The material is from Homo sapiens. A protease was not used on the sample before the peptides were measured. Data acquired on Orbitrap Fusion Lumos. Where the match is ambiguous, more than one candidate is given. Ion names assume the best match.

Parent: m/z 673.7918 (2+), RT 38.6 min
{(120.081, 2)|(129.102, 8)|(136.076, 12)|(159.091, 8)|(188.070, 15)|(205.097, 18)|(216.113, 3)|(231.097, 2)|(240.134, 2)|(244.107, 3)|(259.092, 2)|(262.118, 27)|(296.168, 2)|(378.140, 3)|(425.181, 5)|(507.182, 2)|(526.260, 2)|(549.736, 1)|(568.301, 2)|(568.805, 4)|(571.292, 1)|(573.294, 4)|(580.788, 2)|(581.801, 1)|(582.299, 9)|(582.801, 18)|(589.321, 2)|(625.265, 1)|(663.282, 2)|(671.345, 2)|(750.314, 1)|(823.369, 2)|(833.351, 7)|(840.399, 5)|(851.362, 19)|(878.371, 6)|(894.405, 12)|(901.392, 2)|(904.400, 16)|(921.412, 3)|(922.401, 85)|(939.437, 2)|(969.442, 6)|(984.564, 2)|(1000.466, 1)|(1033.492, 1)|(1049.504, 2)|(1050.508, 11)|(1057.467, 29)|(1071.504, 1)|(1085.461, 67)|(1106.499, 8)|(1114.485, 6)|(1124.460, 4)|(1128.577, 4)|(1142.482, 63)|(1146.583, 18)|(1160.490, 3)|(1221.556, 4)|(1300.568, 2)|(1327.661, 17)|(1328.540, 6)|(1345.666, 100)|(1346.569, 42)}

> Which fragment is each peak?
[(205.097, "y1"), (262.118, "y2"), (425.181, "y3"), (840.399, "y7"), (969.442, "y8"), (1106.499, "y9"), (378.140, "b3"), (507.182, "b4"), (663.282, "b5"), (750.314, "b6"), (851.362, "b7"), (922.401, "b8"), (1085.461, "b9"), (1142.482, "b10"), (244.107, "y2-H2O"), (823.369, "y7-NH3"), (833.351, "b7-H2O"), (894.405, "a8"), (1057.467, "a9"), (1114.485, "a10"), (1346.569, "prec"), (136.076, "imm. Y"), (159.091, "imm. W")]

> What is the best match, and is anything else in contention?
1) [-17.0265]-QEHERSTAYGW (prob. 0.99)

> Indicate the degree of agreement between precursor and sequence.
+0.2 ppm, based on a calculated m/z of 673.7916.

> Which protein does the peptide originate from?
Hippocampus abundant transcript-like protein 1 (MFSD14B, Q5SR56), residues 160 to 170.

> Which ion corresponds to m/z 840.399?
The annotation at m/z 840.399 is y7, which stands for the last 7 residues (RSTAYGW), charge 1+.